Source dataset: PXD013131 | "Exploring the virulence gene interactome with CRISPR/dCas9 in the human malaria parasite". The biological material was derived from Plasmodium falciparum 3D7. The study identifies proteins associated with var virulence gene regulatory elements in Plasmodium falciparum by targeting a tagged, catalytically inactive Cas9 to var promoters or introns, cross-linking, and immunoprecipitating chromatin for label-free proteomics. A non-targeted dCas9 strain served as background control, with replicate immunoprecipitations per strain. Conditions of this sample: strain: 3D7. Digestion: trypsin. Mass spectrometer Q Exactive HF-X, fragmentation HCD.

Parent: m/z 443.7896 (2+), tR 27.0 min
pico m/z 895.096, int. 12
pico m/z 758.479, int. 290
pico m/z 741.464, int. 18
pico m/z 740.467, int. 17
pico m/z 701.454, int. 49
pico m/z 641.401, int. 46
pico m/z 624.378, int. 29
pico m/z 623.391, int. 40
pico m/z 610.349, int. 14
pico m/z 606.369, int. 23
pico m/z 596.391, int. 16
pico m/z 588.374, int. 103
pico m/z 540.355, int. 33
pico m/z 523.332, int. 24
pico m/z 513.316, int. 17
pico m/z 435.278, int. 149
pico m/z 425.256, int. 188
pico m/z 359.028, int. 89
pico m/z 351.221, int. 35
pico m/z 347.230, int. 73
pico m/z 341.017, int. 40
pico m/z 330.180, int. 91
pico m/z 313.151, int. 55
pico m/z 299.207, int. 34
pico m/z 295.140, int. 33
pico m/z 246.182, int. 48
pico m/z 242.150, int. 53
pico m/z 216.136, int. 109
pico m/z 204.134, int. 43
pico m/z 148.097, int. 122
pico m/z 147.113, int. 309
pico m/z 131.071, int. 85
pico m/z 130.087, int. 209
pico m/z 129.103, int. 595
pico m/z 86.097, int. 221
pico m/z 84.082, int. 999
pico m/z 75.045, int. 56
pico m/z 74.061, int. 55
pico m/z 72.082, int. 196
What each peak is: 147.113 (y1 +K), 347.230 (y3 +IS), 588.374 (y5 +IQ), 701.454 (y6 +L), 758.479 (y7 +G), 299.207 (b3 +KGL), 540.355 (b5 +IQ), 740.467 (b7 +IS), 129.103 (y1-18), 130.087 (y1-17), 216.136 (y2-18), 741.464 (y7-17), 523.332 (b5-17), 435.278 (precursor-17(2+)), 84.082 (Imm-K-17), 86.097 (Imm-L/I)
Shortlist:
1. KGLIQISK [99%]
Modified residues: none | Molecular formula: C40H75N11O11 | Precursor error: -0.1 ppm | Matched intensity: 70% | Organism: Plasmodium falciparum | Order not shown by the fragments: I4-Q5, I6-S7